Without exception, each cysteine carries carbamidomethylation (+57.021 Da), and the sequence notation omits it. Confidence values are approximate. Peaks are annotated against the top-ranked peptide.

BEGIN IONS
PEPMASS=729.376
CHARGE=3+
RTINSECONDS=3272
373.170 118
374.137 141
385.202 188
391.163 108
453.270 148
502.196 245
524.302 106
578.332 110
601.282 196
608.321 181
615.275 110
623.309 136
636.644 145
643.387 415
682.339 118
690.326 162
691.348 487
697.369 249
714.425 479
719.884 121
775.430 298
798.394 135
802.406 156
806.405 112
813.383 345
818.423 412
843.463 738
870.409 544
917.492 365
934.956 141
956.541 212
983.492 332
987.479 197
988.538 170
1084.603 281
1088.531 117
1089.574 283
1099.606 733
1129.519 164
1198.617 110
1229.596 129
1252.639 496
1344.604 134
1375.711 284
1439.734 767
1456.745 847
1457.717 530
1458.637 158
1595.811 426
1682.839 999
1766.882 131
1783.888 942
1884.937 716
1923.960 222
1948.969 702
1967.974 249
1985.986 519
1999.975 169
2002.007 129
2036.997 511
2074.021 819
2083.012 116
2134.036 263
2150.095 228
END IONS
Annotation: int. KED = 373.17 | y12-H2O^2 = 682.34 | y6 = 690.33 | y12^2 = 691.35 | y7 = 818.42 | y8 = 917.49 | y10 = 1089.57 | y11 = 1252.64 | y14 = 1595.81 | y15 = 1682.84 | y16 = 1783.89 | y17 = 1884.94 | y18-H2O = 1967.97 | y18 = 1985.99
Ranked matches: {"LSTTTSTLEYTAVKEDIDAK": 0.99}
Monoisotopic mass: 2185.1002 Da
Matched intensity: 31%
Bonds covered: 11 of 19
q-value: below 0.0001
Observed mass: 2185.106 Da
Order not shown by the fragments: L1-S2, T7-L8, T11-A12, E15-K20

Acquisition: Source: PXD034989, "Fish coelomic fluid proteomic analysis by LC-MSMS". Proteins were proteolysed with trypsin. The mass spectrometer was timsTOF Pro.